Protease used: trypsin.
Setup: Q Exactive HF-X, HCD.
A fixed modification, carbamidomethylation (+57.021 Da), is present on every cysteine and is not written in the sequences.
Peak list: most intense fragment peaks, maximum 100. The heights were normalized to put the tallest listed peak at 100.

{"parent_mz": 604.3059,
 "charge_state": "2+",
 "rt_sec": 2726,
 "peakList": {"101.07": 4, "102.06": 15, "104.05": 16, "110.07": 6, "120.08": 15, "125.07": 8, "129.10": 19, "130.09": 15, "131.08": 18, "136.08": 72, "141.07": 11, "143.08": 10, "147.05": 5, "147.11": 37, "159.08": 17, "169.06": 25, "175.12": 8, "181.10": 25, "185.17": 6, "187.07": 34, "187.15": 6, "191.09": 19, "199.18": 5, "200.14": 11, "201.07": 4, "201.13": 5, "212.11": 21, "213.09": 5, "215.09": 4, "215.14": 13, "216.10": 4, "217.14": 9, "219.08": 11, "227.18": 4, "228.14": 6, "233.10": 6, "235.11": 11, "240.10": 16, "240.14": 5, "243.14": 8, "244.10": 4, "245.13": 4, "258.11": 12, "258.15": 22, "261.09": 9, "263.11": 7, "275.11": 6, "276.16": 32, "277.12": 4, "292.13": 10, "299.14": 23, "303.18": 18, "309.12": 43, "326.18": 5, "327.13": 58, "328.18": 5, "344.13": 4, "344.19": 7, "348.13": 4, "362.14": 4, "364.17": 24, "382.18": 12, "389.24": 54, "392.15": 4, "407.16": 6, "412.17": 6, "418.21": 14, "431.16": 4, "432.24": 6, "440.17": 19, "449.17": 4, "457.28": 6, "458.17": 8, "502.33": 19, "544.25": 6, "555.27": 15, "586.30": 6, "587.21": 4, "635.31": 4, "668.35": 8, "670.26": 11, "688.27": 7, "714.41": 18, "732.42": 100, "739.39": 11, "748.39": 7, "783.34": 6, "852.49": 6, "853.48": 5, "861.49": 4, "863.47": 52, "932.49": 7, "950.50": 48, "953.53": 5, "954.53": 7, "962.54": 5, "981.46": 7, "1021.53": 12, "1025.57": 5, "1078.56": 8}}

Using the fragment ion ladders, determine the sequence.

Neutral mass 1206.597 Da (precursor m/z 604.3059, 2+).

y series | from C-terminus | start H2O + H+ (19.018):
y1 147.11: +128.09 = K
y2 276.16: +129.05 = E
y3 389.24: +113.08 = L/I
y4 502.33: +113.09 = L/I
y6 732.42: +230.09 = a gap consistent with E + T, or M + V
y7 863.47: +131.05 = M
y8 950.50: +87.03 = S
y9 1021.53: +71.03 = A
y10 1078.56: +57.03 = G
The last y ion falls 129.04 short of MH+, which corresponds to E

Here is the b series, read from the N-terminus and starting from a proton (1.007):
b ion 187.07: +186.06 = a gap consistent with W, or A + D, or E + G
b ion 258.11: +71.04 = A

Combined: EGASM{230.09}LLEK. These steps give only the mass of each gap. L = Leu or Ile.

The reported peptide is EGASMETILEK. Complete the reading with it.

- ET: calculated 230.090, observed 230.09
Whole peptide: calculated 1206.580 Da, measured 1206.597.

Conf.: 0.99
Peak assignments:
- 147.11: y1
- 276.16: y2
- 389.24: y3
- 502.33: y4
- 732.42: y6
- 863.47: y7
- 432.24: y7++
- 950.50: y8
- 1021.53: y9
- 1078.56: y10
- 187.07: b2
- 258.11: b3
- 129.10: y1-H2O
- 130.09: y1-NH3
- 258.15: y2-H2O
- 714.41: y6-H2O
- 932.49: y8-H2O
- 169.06: b2-H2O
- 240.10: b3-H2O
- 327.13: b4-H2O
- 458.17: b5-H2O
- 688.27: b7-H2O
- 102.06: a1
- 159.08: a2
- 187.15: int(TI-CO)
- 191.09: int(SM-CO)
- 199.18: int(IL-CO)
- 201.07: int(SM-H2O)
- 215.14: int(TI)
- 216.10: int(GAS)
- 219.08: int(SM)
- 227.18: int(IL)
- 233.10: int(ME-CO)
- 243.14: int(LE)
- 261.09: int(ME)
- 344.13: int(MET-H2O)
- 344.19: int(ETI)
- 348.13: int(SME)
- 362.14: int(MET)
- 449.17: int(SMET)
- 104.05: immonium M